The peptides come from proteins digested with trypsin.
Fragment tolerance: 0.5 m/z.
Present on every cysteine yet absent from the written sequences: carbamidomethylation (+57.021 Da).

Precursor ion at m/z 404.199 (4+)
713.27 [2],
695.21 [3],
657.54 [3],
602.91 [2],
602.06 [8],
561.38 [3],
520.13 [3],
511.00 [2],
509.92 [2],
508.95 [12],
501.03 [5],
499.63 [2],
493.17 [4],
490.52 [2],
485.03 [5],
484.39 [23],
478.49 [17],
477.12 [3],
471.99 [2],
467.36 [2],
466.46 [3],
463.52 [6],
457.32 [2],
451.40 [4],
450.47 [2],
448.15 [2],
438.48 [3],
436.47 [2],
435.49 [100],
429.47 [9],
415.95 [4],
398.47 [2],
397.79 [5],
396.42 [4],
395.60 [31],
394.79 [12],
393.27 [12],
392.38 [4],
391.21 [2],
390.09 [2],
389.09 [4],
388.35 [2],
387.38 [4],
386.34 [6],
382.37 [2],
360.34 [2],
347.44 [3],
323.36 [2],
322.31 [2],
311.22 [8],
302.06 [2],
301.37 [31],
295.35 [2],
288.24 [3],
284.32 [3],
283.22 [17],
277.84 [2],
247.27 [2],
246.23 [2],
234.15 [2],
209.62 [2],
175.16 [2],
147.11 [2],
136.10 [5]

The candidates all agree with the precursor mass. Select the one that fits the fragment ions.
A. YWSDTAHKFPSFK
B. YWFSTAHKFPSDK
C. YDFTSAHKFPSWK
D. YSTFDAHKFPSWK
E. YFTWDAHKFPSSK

The peptide is YFTWDAHKFPSSK (E).

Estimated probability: 99%
Assignments: y1 at 147.11, y2 at 234.15, y8²⁺ at 451.40, y8³⁺ at 301.37, y9²⁺ at 508.95, y10²⁺ at 602.06, y11³⁺ at 435.49, b2 at 311.22, y11-H2O³⁺ at 429.47, y12-H2O³⁺ at 478.49, a2 or y5²⁺ at 283.22